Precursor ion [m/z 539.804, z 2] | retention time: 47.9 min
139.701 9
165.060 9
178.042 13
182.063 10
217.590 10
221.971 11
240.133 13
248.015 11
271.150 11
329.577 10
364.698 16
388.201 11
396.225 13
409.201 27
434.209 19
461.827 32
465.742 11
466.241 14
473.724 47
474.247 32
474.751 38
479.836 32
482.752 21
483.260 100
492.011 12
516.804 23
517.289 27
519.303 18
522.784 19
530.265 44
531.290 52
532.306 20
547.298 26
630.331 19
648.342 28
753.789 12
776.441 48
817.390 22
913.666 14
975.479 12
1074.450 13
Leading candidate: NRYITKGNL
How sure: very high
Mods: none | Theoretical neutral mass: 1077.5931 Da | Matched intensity: 41% | Backbone bonds with an ion: 6 of 8 | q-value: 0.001 | Protein: Serine/threonine-protein phosphatase 4 regulatory subunit 3B (PPP4R3B, Q5MIZ7) | Protein positions: 606-614 | Protein's organism: Homo sapiens | Measured neutral mass: 1077.593 Da | Residues the ladder does not order: N1-R2, G7-N8
Ions assigned: 532.306 [y5], 271.150 [b2 +NR], 434.209 [b3 +Y], 547.298 [b4 +I], 648.342 [b5 +T], 776.441 [b6 +K], 474.247 [b8 2+ +GN], 396.225 [y7-NH3 2+], 530.265 [b4-NH3], 630.331 [b5-H2O], 465.742 [b8-NH3 2+], 519.303 [a4], 531.290 [parent-NH3 2+], 474.751 [b8 2+ isotope]

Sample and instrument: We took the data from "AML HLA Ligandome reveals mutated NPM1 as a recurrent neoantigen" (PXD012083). The sample under study is from Homo sapiens. Sample details: material: peripheral blood mononuclear cells; clinical group: acute myeloid leukemia; extract: HLA-bound peptides (immunoprecipitation). Protease digestion: not performed. Fragmented using CID.